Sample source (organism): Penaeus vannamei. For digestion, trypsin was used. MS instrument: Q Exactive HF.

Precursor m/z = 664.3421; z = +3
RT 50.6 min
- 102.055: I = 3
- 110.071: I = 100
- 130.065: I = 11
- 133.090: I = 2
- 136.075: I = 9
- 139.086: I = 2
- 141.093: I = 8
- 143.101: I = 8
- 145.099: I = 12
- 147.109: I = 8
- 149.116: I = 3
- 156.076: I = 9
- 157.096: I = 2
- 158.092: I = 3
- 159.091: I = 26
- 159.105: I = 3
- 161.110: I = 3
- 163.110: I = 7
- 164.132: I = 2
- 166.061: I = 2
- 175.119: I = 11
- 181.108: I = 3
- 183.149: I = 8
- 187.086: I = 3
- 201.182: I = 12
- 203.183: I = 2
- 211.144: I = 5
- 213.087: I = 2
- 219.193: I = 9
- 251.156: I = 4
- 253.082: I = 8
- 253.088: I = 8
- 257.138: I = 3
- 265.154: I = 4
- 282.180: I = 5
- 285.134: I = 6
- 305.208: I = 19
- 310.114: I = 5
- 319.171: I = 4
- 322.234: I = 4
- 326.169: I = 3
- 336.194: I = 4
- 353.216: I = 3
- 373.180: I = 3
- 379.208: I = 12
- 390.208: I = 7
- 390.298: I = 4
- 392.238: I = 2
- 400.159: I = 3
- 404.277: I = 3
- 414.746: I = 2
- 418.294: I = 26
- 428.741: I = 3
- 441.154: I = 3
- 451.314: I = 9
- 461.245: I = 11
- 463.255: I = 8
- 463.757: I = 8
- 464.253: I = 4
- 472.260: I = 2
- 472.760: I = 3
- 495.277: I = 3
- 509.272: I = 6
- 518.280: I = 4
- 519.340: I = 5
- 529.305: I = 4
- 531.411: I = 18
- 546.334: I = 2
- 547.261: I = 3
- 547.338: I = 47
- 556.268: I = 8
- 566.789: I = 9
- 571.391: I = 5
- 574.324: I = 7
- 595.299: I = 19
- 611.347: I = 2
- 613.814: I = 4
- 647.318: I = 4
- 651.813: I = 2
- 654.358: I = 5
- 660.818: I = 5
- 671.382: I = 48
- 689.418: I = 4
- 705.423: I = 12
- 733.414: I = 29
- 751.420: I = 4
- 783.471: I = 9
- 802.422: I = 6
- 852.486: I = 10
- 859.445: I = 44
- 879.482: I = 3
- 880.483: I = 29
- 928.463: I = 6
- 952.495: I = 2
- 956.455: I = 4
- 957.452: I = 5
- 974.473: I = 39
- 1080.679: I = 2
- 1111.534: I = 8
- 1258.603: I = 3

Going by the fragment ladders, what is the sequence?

Precursor: m/z 664.3421; charge: 3+; neutral mass: 1990.004 Da.

y series | from C-terminus | start H2O + H+ (19.018):
y1 175.119: +156.101 = R
y3 319.171: +144.052 = a gap that may be G + S (this step gives no order)
y4 390.208: +71.037 = A
y5 461.245: +71.037 = A
y6 574.324: +113.079 = L/I
y7 671.382: +97.058 = P
y8 802.422: +131.040 = M
y9 859.445: +57.023 = G
y10 974.473: +115.028 = a gap consistent with D
y11 1111.534: +137.061 = H
y12 1258.603: +147.069 = F
From the final y ion to the whole peptide (MH+): 732.41 = a stretch of undetermined residues

b ions in order from the N-terminus, measured from a proton (1.007):
b1 418.294: +417.287 = L/I with the terminal +304.21
b2 547.338: +129.044 = E
b3 733.414: +186.076 = W
b4 880.483: +147.069 = F

Combined: [+304.2054]-LEWFH<gap 115.028>GMPLAA<gap 144.052>R. These steps give only the mass of each gap. Mass does not tell L from I, so L stands for either.

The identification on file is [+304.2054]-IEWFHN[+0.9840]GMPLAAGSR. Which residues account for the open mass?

Gap 115.028 -> N[+0.9840] (115.027)
Gap 144.052 -> GS (144.053)
Total: 1990.004 Da calculated, 1990.004 Da from the precursor.

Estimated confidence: confident
Fragment assignments:
m/z 175.12: y(1)
m/z 319.17: y(3)
m/z 390.21: y(4)
m/z 461.25: y(5)
m/z 574.32: y(6)
m/z 671.38: y(7)
m/z 336.19: y(7)^2
m/z 802.42: y(8)
m/z 859.45: y(9)
m/z 974.47: y(10)
m/z 1111.53: y(11)
m/z 556.27: y(11)^2
m/z 1258.60: y(12)
m/z 418.29: b(1)
m/z 547.34: b(2)
m/z 733.41: b(3)
m/z 880.48: b(4)
m/z 509.27: b(5)^2
m/z 566.79: b(6)^2
m/z 595.30: b(7)^2
m/z 660.82: b(8)^2
m/z 158.09: y(1)-NH3
m/z 373.18: y(4)-NH3
m/z 654.36: y(7)-NH3
m/z 956.46: y(10)-H2O
m/z 957.45: y(10)-NH3
m/z 547.26: y(11)-H2O^2
m/z 651.81: b(8)-H2O^2
m/z 390.30: a(1)
m/z 519.34: a(2)
m/z 705.42: a(3)
m/z 852.49: a(4)
m/z 183.15: int PL-CO
m/z 211.14: int PL
m/z 257.14: int FH-CO
m/z 282.18: int PLA
m/z 285.13: int FH
m/z 310.11: int HN[+0.9840]G
m/z 353.22: int PLAA
m/z 400.16: int FHN[+0.9840]
m/z 441.15: int HN[+0.9840]GM
m/z 102.06: immonium E
m/z 110.07: immonium H
m/z 159.09: immonium W